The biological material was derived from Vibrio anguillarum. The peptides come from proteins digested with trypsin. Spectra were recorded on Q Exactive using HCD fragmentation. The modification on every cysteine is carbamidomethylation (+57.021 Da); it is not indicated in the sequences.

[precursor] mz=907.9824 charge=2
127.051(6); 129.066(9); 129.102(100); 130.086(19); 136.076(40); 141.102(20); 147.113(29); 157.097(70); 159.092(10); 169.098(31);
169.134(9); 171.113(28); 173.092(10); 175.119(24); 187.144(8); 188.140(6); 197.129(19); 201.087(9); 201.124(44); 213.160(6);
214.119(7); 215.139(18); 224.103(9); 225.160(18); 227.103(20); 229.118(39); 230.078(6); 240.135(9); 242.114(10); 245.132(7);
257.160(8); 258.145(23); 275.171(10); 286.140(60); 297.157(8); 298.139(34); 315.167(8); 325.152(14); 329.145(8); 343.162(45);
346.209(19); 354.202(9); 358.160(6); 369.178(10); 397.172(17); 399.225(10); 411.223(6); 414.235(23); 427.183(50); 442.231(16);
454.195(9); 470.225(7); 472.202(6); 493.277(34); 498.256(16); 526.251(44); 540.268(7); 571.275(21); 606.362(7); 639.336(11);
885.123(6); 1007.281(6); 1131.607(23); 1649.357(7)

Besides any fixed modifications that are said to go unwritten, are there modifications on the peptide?
No reportable modification.

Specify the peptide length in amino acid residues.
17 residues.

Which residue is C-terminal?
It is lysine (K).

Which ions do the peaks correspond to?
147.113,y1
275.171,y2
346.209,y3
493.277,y4
606.362,y5
1131.607,y10
286.140,b3
343.162,b4
442.231,b5
571.275,b6
129.102,y1-H2O
130.086,y1-NH3
257.160,y2-H2O
325.152,b4-H2O
258.145,a3
315.167,a4
414.235,a5
298.139,internal PAE
358.160,internal EEV
399.225,internal LGVE
411.223,internal EIPA
427.183,internal PAEE
526.251,internal PAEEV
639.336,internal PAEEVI

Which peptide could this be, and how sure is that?
GDLGVEIPAEEVIFAQK - very high

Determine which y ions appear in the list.
y1, y2, y3, y4, y5 and y10.

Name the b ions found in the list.
b3, b4, b5 and b6.